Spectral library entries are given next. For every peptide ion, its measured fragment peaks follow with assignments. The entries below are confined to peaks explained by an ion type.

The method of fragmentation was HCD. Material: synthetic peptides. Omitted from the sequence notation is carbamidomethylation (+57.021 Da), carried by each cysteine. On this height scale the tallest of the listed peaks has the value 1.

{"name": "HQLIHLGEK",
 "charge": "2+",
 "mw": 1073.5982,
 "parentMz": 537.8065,
 "ms2": [[110.071, 0.577, "Imm-H"], [129.102, 0.252, "y1-H2O"], [147.113, 0.246, "y1"], [249.098, 0.168, "b2-NH3"], [266.125, 0.650, "b2"], [333.176, 0.223, "y3"], [379.208, 0.203, "b3"], [446.260, 0.184, "y4"], [460.272, 0.143, "y8-H2O++"], [460.765, 0.194, "y8-NH3++"], [464.753, 0.421, "b8++"], [469.277, 0.344, "y8++"], [492.294, 0.239, "b4"], [528.803, 0.811, "p-H2O++"], [583.320, 0.160, "y5"], [629.350, 0.128, "b5"], [696.406, 0.263, "y6"], [742.436, 0.118, "b6"], [809.488, 1.000, "y7"], [920.523, 0.127, "y8-NH3"], [928.505, 0.133, "b8"], [937.547, 0.717, "y8"]]}
Posterior probability: 0.99

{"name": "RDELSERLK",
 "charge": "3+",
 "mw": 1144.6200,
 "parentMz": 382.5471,
 "ms2": [[129.103, 0.110, "y1-H2O"], [130.087, 0.100, "y1-NH3"], [147.113, 0.144, "y1"], [208.654, 0.106, "y3++"], [272.136, 0.153, "b2"], [273.175, 0.035, "y4++"], [301.151, 0.050, "b5++"], [307.687, 0.029, "y5-H2O++"], [308.182, 0.027, "y5-NH3++"], [316.691, 0.289, "y5++"], [373.184, 0.064, "a3"], [373.234, 0.258, "y6++"], [376.546, 0.544, "p-H2O+++"], [401.179, 1.000, "b3"], [416.299, 0.070, "y3"], [428.752, 0.042, "y7-H2O++"], [437.753, 0.065, "y7++"], [443.724, 0.277, "b7++"], [486.269, 0.128, "y8-H2O++"], [500.267, 0.224, "b8++"], [514.263, 0.233, "b4"], [527.331, 0.039, "y4-H2O"], [528.319, 0.029, "y4-NH3"], [545.343, 0.166, "y4"], [601.298, 0.025, "b5"], [614.365, 0.068, "y5-H2O"], [615.355, 0.053, "y5-NH3"], [632.375, 0.373, "y5"], [730.346, 0.025, "b6"]]}
Posterior probability: 0.99